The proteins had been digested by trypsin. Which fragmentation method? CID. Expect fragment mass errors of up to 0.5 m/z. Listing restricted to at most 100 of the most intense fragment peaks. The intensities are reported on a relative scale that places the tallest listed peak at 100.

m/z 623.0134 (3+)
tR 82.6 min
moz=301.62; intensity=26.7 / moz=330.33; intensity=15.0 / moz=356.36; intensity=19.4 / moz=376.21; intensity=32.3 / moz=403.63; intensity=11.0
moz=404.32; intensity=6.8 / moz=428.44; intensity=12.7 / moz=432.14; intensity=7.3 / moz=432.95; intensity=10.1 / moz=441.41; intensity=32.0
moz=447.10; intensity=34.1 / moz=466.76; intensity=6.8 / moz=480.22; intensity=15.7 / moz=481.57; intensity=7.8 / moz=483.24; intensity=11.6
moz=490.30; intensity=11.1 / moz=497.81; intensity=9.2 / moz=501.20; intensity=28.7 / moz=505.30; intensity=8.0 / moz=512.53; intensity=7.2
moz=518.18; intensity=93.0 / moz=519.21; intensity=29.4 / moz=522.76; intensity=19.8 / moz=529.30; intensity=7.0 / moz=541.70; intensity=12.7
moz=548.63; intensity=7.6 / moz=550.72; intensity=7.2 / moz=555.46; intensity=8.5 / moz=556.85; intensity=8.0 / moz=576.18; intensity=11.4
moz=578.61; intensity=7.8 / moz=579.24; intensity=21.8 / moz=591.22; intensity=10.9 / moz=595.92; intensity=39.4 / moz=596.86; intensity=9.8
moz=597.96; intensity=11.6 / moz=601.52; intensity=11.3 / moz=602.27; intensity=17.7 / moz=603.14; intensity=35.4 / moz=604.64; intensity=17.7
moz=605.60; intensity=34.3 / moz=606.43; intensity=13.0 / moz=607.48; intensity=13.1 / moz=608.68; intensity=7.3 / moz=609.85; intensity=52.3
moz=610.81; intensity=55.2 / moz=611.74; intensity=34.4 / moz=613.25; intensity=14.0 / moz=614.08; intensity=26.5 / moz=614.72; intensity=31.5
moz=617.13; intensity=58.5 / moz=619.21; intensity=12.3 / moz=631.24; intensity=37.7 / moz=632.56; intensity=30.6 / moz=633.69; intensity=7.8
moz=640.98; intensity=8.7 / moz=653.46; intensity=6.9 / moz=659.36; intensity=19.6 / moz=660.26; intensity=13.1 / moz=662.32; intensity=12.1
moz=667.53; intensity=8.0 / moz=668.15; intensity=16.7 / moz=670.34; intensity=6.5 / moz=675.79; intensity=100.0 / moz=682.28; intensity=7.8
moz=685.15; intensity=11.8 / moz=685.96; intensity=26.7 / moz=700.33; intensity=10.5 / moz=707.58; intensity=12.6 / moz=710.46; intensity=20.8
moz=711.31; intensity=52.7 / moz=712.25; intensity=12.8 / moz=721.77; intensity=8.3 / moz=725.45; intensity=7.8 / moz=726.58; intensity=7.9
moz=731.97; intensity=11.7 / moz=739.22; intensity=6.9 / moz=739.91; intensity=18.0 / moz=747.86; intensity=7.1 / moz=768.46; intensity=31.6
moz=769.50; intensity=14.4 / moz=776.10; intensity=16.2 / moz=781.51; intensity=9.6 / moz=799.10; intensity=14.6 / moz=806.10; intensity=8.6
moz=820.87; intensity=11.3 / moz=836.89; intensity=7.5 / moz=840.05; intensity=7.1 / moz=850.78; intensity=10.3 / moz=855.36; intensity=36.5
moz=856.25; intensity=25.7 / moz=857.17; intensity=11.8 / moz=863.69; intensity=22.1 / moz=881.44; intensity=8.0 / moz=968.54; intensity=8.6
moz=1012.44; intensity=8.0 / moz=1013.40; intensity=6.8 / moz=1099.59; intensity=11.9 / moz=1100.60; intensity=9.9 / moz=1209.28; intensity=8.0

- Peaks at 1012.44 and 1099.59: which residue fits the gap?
  Gap of 87.15 observed, consistent with residue mass 87.03 for serine (S).

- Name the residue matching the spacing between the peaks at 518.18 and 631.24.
  The gap comes to 113.06. The residue that fits is leucine or isoleucine (L/I), residue mass 113.08.

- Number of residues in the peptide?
  17 residues.

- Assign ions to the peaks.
  y9^2 (428.44), y5 (447.10), b3-H2O (483.24), b3 (501.20), y6 (518.18), y6 iso1 (519.21), y12^2 (579.24), b10-H2O^2 (609.85), y7-H2O (613.25), prec-H2O^3 (617.13), y7 (631.24), b11^2 (675.79), b5 (711.31), b5 iso1 (712.25), y8 (768.46), y8 iso1 (769.50), y16^2 (776.10), y9 (855.36), y9 iso1 (856.25), b7-H2O (881.44), y10 (968.54), b8 (1012.44), b9 (1099.59), b9 iso1 (1100.60)

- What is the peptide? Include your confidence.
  {"[TMT6plex]-SPSPISTLSHLAGSAGR": "very strong, 99%"}

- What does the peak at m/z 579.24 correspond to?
  mz=579.24; ion=y12^2; description=the last 12 residues (STLSHLAGSAGR), charge 2+